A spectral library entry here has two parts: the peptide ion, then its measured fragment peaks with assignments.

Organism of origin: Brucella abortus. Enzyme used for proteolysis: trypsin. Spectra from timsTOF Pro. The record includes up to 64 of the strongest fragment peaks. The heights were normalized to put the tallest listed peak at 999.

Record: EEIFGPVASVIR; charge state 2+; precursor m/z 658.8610
237.085	116	?
243.136	148	?
258.111	126	?
259.093	266	b2
318.131	186	?
347.183	118	?
354.160	212	b3-H2O
354.694	118	?
372.178	128	b3
387.273	122	y3
391.197	142	?
424.598	108	?
429.205	118	?
437.204	110	?
443.211	112	?
444.275	124	?
459.225	154	?
473.027	142	?
474.246	270	?
474.297	116	y4
501.271	166	?
503.198	178	?
520.802	160	?
535.309	106	?
537.227	116	?
537.275	118	?
543.289	106	?
545.339	300	y5
558.257	124	b5-H2O
559.254	158	?
576.275	134	b5
578.371	110	?
590.280	114	?
592.629	146	?
601.816	148	?
605.330	164	?
607.259	122	?
617.284	210	?
622.245	108	?
634.318	250	?
643.823	136	?
645.290	114	?
649.816	144	?
650.813	212	?
651.330	134	?
651.845	256	?
662.312	136	?
663.352	120	?
664.343	118	?
666.651	194	?
674.317	170	?
730.380	136	?
741.458	987	y7
779.474	142	?
798.485	999	y8
800.405	134	?
831.433	110	?
844.440	276	?
872.481	238	?
945.565	172	y9
946.555	142	?
975.518	132	?
1044.575	230	?
1058.654	216	y10
Posterior probability: 0.99

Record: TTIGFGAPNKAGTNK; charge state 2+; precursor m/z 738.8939
261.160	21	y2
273.161	21	?
288.135	26	?
298.178	19	b3-H2O
299.168	18	?
309.648	22	?
329.185	32	?
340.193	56	?
342.202	27	?
345.159	28	?
355.195	19	b4-H2O
356.201	33	?
373.207	61	b4
389.185	19	?
411.235	22	internal APNK
415.230	37	y8(2+)
419.225	18	y4
420.214	28	?
434.206	28	?
451.251	32	?
472.252	22	y5-H2O
476.254	27	?
479.257	24	y10(2+)
479.760	39	?
490.255	65	y5
492.285	20	a5
494.269	20	b10(2+)
496.253	19	?
502.268	62	b5-H2O
513.251	22	?
518.239	23	?
520.279	40	b5
529.273	43	?
529.799	19	?
552.795	66	y11(2+)
569.307	69	internal PNKAGT
580.769	32	?
581.303	99	y12(2+)
597.310	20	?
598.286	22	?
602.325	19	?
618.821	20	?
620.343	18	a7
628.840	39	y13-H2O(2+)
630.323	30	b7-H2O
637.848	189	y13(2+)
648.345	31	b7
666.860	21	?
698.358	37	?
708.367	25	?
715.376	25	y7-NH3
716.881	29	?
730.889	22	?
732.400	40	y7
740.967	19	?
829.452	334	y8
900.489	42	y9
957.508	180	y10
981.510	19	?
1104.562	33	y11
1117.560	77	?
1161.606	128	y12
1375.739	68	y14
1476.774	999	p
Posterior probability: 0.99

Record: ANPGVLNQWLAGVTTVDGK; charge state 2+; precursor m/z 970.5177
302.137	137	y3-NH3
367.230	68	?
378.131	71	?
394.209	69	?
411.238	85	?
475.195	92	?
482.684	97	?
483.245	80	?
490.267	101	?
517.180	80	?
519.278	35	y5
537.282	24	?
537.308	47	?
537.323	68	?
542.268	59	?
558.292	64	?
570.292	40	?
604.277	75	?
615.800	64	?
620.331	50	y6
621.325	59	?
659.280	23	?
661.123	42	?
664.311	66	?
666.349	106	b7
683.392	40	?
686.235	24	?
717.398	50	?
726.401	75	?
776.417	57	y8
796.963	31	?
801.431	94	?
834.912	135	?
847.437	194	y9
885.503	73	?
917.975	88	?
922.394	94	?
935.013	75	y18(2+)
944.513	88	?
948.464	71	?
953.993	62	?
960.534	52	y10
972.462	33	?
977.466	71	?
982.527	49	?
993.563	61	?
1049.556	57	?
1107.531	101	?
1111.572	57	?
1146.609	64	y11
1155.027	97	?
1223.650	35	?
1388.720	40	y13
1525.776	66	?
1538.831	35	?
1754.946	999	y17
Posterior probability: 0.99

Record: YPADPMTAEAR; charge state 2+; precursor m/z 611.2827
229.127	28	y2-NH3
261.120	80	b2
284.125	81	internal PAD
314.150	39	b3-H2O
330.154	27	?
370.195	37	?
375.202	32	y3
388.192	43	y7(2+)
419.195	30	a4
426.306	45	?
427.206	41	?
436.215	45	?
446.711	31	?
447.186	304	b4
447.244	37	?
465.883	33	?
478.460	50	?
485.999	42	?
516.240	44	?
522.176	35	?
535.745	62	?
544.682	49	?
547.287	24	y5
565.236	50	?
569.245	31	?
572.173	52	?
587.248	33	?
587.290	73	?
601.781	14	?
604.270	21	?
614.248	26	?
614.319	22	?
635.217	24	?
671.341	22	?
675.286	35	b6
676.924	18	?
678.330	26	y6
678.351	22	?
683.384	28	?
687.858	38	?
691.280	29	?
712.279	25	?
722.667	41	?
730.264	29	?
745.863	26	?
757.372	32	y7-H2O
775.377	381	y7
790.414	12	?
813.463	19	?
863.335	22	?
865.365	18	?
890.406	37	y8
890.523	18	?
899.401	27	?
961.444	142	y9
961.476	18	?
977.416	13	?
978.407	25	?
1024.416	19	?
1044.431	24	?
1058.499	605	y10
1086.510	26	?
1154.494	12	?
1221.555	999	p
Posterior probability: 0.99

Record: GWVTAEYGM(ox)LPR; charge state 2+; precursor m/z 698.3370
244.026	230	?
244.112	794	b2
275.204	215	?
302.131	297	?
346.160	184	?
354.217	251	?
356.160	323	?
357.149	338	?
360.136	420	?
400.998	353	?
444.224	379	b4
448.155	261	?
503.756	210	?
517.244	312	?
525.285	215	?
526.236	353	?
534.749	195	?
550.251	338	?
553.301	220	?
553.811	261	?
586.807	364	?
589.308	973	y5
608.286	323	?
615.332	205	?
617.310	195	?
617.369	251	?
619.310	277	?
626.277	159	?
627.296	220	?
640.328	200	?
651.326	220	?
688.389	159	?
689.341	205	p-H2O(2+)
700.302	302	?
709.303	241	?
710.307	277	?
721.089	318	?
727.383	174	?
752.376	999	y6
768.355	159	?
794.373	220	?
795.382	251	?
807.364	236	b7
819.377	184	?
848.478	215	?
855.406	312	?
858.304	169	?
876.417	297	?
881.425	374	y7
883.421	210	?
884.377	241	?
905.416	287	?
935.488	159	?
939.449	225	?
951.432	143	?
953.504	143	?
955.471	184	?
985.453	210	?
989.494	210	?
990.511	543	?
993.428	225	b9-H2O
1002.457	143	?
1053.505	671	y9
1114.641	174	?
Posterior probability: 0.99